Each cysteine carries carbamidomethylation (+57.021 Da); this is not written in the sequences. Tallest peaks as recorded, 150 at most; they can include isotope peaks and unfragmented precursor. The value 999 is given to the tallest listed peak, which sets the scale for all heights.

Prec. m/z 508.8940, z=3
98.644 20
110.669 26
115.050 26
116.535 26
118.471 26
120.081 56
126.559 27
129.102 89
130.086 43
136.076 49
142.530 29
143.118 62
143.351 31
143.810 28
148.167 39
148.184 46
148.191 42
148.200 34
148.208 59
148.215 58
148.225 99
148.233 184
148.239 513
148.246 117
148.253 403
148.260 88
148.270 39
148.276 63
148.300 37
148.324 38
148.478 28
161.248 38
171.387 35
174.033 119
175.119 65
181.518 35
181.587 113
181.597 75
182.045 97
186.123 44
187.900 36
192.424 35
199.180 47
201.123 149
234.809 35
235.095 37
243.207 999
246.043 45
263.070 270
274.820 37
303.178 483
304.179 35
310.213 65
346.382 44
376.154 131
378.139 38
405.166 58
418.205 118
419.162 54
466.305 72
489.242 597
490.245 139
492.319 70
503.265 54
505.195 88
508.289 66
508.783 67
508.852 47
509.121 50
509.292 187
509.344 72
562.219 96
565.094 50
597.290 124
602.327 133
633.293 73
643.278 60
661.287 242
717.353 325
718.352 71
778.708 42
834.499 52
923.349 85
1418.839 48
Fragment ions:
* 489.242 = y4
* 303.178 = y2
* 717.353 = y6
* 263.070 = b2
* 661.287 = b6
* 490.245 = y4 13C
* 602.327 = y5
* 376.154 = b3
* 597.290 = b6-CH4SO
* 418.205 = y3
* 562.219 = b5
* 505.195 = b4
* 923.349 = b8
* 633.293 = a6
* 718.352 = y6 13C
* 175.119 = y1
* 643.278 = b6-H2O
* 419.162 = int(GVM(+15.99)D)
* 304.179 = y2 13C
Call: DM(+15.99)LEGVM(+15.99)DIADQR
Match confidence: almost certain, 99%
PTMs: oxidation on M2 and oxidation on M7
Elemental formula: C60H101N17O25S2
Calculated monoisotopic mass: 1523.6596 Da
Mass error: +0.4 ppm
Cleavages seen: 11 of 12
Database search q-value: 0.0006
Precursor neutral mass: 1523.660 Da
Residues whose order the peaks leave open: D1-M2

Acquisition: Digested with trypsin. MS used: Orbitrap Eclipse.